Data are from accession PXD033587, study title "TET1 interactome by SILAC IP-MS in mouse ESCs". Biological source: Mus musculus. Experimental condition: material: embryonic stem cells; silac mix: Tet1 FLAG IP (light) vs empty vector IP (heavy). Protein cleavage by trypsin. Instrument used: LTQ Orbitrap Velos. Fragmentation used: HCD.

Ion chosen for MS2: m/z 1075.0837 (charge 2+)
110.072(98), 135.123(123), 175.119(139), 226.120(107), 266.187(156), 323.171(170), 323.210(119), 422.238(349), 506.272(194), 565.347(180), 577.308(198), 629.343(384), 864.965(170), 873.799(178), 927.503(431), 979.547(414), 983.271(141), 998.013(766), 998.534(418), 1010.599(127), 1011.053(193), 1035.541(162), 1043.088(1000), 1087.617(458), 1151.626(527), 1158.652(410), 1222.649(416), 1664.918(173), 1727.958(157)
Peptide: AGPPVPASHIAPTPVQPPM(+15.99)IR
ID confidence: 90%
PTMs: oxidation on M19 | Calculated mass: 2148.1514 Da | Mass error: +0.7 ppm | Explained intensity: 57% | Bond coverage: 8 of 20 | Protein: AT-rich interactive domain-containing protein 1A (Arid1a, A2BH40) | Position in protein: 1617-1637 | Taxon: Mus musculus
What each peak is: 175.119 y_1; 629.343 y_5; 1151.626 y_10; 1222.649 y_11; 1011.053 y_19++; 226.120 b_3; 323.171 b_4; 422.238 b_5; 927.503 b_10; 998.534 b_11; 565.347 y_5-CH4SO; 1043.088 p-CH4SO++; 506.272 internal PASHI; 577.308 internal PASHIA; 110.072 Imm-H